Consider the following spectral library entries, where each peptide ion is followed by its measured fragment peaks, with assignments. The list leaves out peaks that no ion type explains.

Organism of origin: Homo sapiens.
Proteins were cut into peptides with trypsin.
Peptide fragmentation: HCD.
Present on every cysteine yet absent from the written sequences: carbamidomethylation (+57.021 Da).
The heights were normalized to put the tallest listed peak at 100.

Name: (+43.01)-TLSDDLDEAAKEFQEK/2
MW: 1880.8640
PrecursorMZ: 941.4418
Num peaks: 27
130.086 17 y1-NH3
145.060 17 b1
147.112 17 y1
240.134 100 b2-H2O
258.144 46 b2
276.156 26 y2
316.114 16 int(DEA)
318.093 38 int(SDD)
386.204 10 y3-H2O
387.191 9 y3-NH3
404.214 10 y3
431.177 45 int(LSDD)
551.285 39 y4
575.233 9 b5
662.318 10 y5-H2O
680.323 45 y5
769.351 7 y13^2+
808.421 27 y6
812.873 9 y14^2+
869.421 8 y15^2+
879.458 26 y7
950.498 35 y8
1079.536 28 y9
1194.560 38 y10
1307.650 19 y11
1624.738 16 y14
1625.742 19 y14 isotope
Confidence: 99%

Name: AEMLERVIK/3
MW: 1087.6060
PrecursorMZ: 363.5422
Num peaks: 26
129.102 24 y1-H2O
130.086 33 y1-NH3
147.113 42 y1
173.092 100 a2
201.087 42 b2
217.136 42 int(ML-CO)
233.095 16 int(EM-CO)
243.133 3 int(LE)
245.131 8 int(ML)
260.196 11 y2
261.090 5 int(EM)
286.150 4 int(ER)
322.707 8 y5^2+
379.249 37 y6^2+
399.234 6 int(LER)
436.258 4 y7-NH3^2+
444.769 94 y7^2+
500.285 36 y8-H2O^2+
509.290 24 y8^2+
515.366 17 y4
530.275 17 int(MLER)
626.397 10 y5-H2O
627.385 9 y5-NH3
644.407 66 y5
739.488 7 y6-H2O
757.491 76 y6
Confidence: 99%

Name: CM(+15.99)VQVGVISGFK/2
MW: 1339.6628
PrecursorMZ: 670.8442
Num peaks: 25
120.081 11 imm F
129.103 11 y1-H2O
130.087 6 y1-NH3
133.044 17 a1
147.113 11 y1
201.124 9 int(IS)
228.135 11 int(VQ)
244.075 25 b2-CH4SO
294.184 5 y2
308.073 100 b2
343.145 13 b3-CH4SO
351.202 20 y3
379.152 12 a3
384.226 6 int(VQVG)
407.141 37 b3
420.229 6 y4-H2O
438.233 26 y4
471.203 6 b4-CH4SO
551.322 24 y5
661.842 9 p-H2O^2+
662.342 11 p-H2O^2+ isotope
707.409 60 y7
806.477 54 y8
934.535 57 y9
1033.603 58 y10
Confidence: 90%

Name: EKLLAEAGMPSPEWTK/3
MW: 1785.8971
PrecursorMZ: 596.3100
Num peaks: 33
129.103 7 y1-H2O
130.087 4 y1-NH3
147.114 6 y1
157.099 14 int(PS-CO)
185.094 19 int(PS)
199.182 8 int(LL-CO)
201.089 5 int(AE)
227.105 7 int(PE)
227.177 4 int(LL)
240.136 3 b2-H2O
248.163 3 y2
258.147 4 b2
330.675 8 y5^2+
411.190 6 int(PSPE)
413.185 7 int(PEW)
422.717 45 y7^2+
434.247 17 y3
488.241 3 y8^2+
514.234 4 int(PEWT)
660.341 64 y5
666.388 5 b6-H2O
698.325 4 int(PSPEWT)
729.359 3 y6-H2O
737.420 4 b7-H2O
747.374 24 y6
794.448 17 b8-H2O
812.458 35 b8
826.414 11 y7-H2O
844.427 100 y7
925.485 4 b9-H2O
943.497 10 b9
975.471 3 y8
1032.492 4 y9
Confidence: 99%